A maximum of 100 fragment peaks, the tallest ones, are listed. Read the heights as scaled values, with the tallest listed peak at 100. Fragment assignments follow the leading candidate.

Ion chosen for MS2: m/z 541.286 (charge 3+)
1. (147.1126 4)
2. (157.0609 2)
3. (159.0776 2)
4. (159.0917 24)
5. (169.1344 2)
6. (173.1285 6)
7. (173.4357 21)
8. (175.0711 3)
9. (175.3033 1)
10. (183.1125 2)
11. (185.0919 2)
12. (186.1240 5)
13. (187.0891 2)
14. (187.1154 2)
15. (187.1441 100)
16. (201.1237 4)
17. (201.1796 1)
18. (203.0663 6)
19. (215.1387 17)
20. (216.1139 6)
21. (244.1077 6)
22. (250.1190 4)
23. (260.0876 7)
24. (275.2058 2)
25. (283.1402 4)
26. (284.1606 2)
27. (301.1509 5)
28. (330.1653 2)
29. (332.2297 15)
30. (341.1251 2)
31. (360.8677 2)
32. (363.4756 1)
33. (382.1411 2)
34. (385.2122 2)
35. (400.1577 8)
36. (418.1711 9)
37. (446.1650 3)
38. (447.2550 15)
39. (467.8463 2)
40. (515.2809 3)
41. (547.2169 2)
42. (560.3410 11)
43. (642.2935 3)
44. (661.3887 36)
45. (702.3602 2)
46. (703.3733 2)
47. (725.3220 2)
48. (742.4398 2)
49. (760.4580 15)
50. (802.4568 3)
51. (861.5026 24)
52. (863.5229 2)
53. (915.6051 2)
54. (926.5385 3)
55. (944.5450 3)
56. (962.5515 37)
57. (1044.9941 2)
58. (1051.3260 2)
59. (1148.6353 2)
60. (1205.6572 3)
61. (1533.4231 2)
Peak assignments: y1 +K 147.1126, y2 +K 275.2058, y3 +G 332.2297, y4 +D 447.2550, y5 +I 560.3410, y6 +T 661.3887, y7 +V 760.4580, y8 +T 861.5026, y9 +T 962.5515, y10 +W 1148.6353, y11 +G 1205.6572, b2 +TL 215.1387, y7-18 742.4398, y9-18 944.5450, b3-18 284.1606, b6-18 642.2935, a2 187.1441, int(LS-28) 173.1285, int(SD-28) 175.0711, int(LS-18) 183.1125, int(GK) 186.1240, int(LS) 201.1237, int(SD) 203.0663, int(GW-28) 216.1139, int(GW) 244.1077, int(SDG) 260.0876, int(DGK) 301.1509, int(TID) 330.1653, int(SDGW) 446.1650, immonium W 159.0917
Candidates:
  TLSDGWTTVTIDGKK (99%)
PTMs: none
Chemical formula: C71H116N18O25
Calculated mass: 1620.8359 Da
Share of listed intensity explained: 79%
Backbone bonds with an ion: 12 of 14
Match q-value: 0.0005
From protein: Methionine aminopeptidase (map1, Q18CI4)

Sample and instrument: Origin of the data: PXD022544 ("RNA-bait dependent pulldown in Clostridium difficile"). Organism: Clostridioides difficile 630. Recorded for this sample: strain: 630; material: cell lysate; extract: RNA-bait pull-down eluate (streptavidin beads). The protease used was trypsin. The fragmentation method was HCD, and the measurements were made on Orbitrap Fusion.